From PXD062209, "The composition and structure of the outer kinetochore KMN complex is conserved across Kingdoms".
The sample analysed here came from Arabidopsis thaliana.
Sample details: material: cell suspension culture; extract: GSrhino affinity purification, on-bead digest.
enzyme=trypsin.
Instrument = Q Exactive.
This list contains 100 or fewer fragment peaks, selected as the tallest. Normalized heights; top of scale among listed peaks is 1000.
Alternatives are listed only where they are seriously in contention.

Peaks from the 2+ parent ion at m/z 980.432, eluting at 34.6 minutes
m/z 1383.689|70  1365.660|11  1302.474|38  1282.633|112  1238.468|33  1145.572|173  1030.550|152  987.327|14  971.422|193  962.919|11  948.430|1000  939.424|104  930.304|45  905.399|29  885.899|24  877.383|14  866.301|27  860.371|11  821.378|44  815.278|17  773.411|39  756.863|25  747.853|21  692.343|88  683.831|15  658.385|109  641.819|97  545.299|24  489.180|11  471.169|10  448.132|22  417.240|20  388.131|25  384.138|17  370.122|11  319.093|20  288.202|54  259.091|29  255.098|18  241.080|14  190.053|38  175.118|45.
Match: [Acetyl]-M[Oxidation]EEETHDGSLDLQEIR
Chance of being right: 99%
Mods: acetylation on the N-terminus and oxidation on M1 | Calculated monoisotopic mass: 1958.8528 Da | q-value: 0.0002
What each peak is: y1+ 175.12; b1+ 190.05; int(EE-H2O) 241.08; b2-CH4SO+ 255.10; int(EE) 259.09; y2+ 288.20; b2+ 319.09; int(EEE-H2O) 370.12; b3-CH4SO+ 384.14; int(EEE) 388.13; y3+ 417.24; b3+ 448.13; int(EEET) 489.18; y4+ 545.30; y11++ 641.82; y5+ 658.39; y12-NH3++ 683.83; y12++ 692.34; y13-H2O++ 747.85; y13++ 756.86; y6+ 773.41; b6+ 815.28; y14++ 821.38; y15-NH3++ 877.38; y15++ 885.90; b7+ 930.30; p-CH4SO++ 948.43; p-H2O++ 971.42; b8+ 987.33; y9+ 1030.55; y10+ 1145.57; b11-CH4SO+ 1238.47; y11+ 1282.63; b11+ 1302.47; y12-H2O+ 1365.66; y12+ 1383.69